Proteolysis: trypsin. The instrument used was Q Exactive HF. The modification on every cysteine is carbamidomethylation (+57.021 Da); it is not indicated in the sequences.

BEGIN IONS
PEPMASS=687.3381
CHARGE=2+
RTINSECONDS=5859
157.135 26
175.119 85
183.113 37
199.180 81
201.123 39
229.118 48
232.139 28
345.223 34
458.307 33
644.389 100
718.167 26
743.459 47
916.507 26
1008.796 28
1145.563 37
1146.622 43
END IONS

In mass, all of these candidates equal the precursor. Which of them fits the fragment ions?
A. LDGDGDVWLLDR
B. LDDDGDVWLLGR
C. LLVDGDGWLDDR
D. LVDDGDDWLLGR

B; LDDDGDVWLLGR. How many b and y ions does each candidate match? 4 for A, 8 for B, 1 for C and 5 for D.

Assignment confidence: confident, 99%
Fragment annotation: y5 644.389, y1 175.119, b2 229.118, y6 743.459, a2 201.123, y10 1145.563, y3 345.223, y4 458.307, y2 232.139